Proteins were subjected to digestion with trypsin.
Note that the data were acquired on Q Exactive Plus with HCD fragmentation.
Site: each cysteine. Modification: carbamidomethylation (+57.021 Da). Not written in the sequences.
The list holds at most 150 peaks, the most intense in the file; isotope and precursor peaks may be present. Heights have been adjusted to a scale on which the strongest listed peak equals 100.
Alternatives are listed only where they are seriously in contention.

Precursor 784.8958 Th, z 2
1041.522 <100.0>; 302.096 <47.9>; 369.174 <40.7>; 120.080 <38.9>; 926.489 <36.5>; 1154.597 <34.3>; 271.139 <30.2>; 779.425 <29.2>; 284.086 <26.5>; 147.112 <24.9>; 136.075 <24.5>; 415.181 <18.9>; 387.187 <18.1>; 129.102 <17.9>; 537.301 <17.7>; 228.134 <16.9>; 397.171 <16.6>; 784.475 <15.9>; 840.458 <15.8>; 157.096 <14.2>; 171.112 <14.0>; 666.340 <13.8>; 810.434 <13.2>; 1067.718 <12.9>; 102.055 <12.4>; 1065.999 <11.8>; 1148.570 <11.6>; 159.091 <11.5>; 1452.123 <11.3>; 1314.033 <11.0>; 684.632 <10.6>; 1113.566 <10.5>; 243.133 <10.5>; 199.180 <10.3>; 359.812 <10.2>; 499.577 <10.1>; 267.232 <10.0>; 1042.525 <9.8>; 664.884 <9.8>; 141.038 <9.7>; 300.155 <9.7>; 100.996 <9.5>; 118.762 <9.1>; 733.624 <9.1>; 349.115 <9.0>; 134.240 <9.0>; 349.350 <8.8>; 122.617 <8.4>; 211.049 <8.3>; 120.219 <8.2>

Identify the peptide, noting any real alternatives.
EGDLLDFLEQYVK - 0.99

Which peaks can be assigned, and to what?
y1 = 147.112, y4 = 537.301, y5 = 666.340, y6 = 779.425, y7 = 926.489, y8 = 1041.522, y9 = 1154.597, b3 = 302.096, b4 = 415.181, y1-H2O = 129.102, b3-H2O = 284.086, b4-H2O = 397.171, a1 = 102.055, a4 = 387.187, int. LE = 243.133, F immonium = 120.080, Y immonium = 136.075, y8 13C = 1042.525

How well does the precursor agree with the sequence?
m/z calculated: 784.8958. Resulting error: 0.0 ppm.

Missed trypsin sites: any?
Count: 0.

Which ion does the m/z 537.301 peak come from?
Peak at m/z 537.301, assigned y4: the last 4 residues (QYVK), charge 1+.